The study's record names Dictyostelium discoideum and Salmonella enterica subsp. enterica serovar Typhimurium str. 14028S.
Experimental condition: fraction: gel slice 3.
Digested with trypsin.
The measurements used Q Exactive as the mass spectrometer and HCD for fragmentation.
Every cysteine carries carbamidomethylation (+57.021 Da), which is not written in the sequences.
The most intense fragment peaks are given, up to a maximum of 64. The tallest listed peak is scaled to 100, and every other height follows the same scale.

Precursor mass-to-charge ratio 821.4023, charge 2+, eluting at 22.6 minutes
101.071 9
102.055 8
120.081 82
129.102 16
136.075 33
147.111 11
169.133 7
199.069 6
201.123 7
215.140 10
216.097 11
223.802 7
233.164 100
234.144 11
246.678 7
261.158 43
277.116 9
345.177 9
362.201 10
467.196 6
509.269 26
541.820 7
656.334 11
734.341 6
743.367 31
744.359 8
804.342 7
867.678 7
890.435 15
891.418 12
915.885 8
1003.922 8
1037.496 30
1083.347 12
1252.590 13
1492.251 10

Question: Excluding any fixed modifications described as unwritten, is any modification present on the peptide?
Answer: No, there is none to report.

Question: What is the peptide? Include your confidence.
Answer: IFESQFFSFFQSK
Probability correct: 0.99
Competing matches: none

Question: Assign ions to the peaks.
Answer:
  101.071 imm(Q)
  102.055 imm(E)
  120.081 imm(F)
  129.102 y1-H2O
  147.111 y1
  216.097 internal-SQ
  233.164 a2
  234.144 y2
  261.158 b2
  277.116 internal-FE
  345.177 y3-NH3
  362.201 y3
  509.269 y4
  656.334 y5
  734.341 b6-H2O
  743.367 y6
  890.435 y7
  1037.496 y8
  1252.590 y10

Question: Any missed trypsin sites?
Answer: There are none.

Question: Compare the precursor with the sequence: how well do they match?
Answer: The theoretical value, m/z 821.4010, yields a relative error of +1.6 ppm.

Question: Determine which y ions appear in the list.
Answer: y1, y2, y3, y4, y5, y6, y7, y8 and y10.

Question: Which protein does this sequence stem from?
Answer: E3 ubiquitin-protein ligase listerin (rnf160, Q555H8, Dictyostelium discoideum), residues 270 to 282.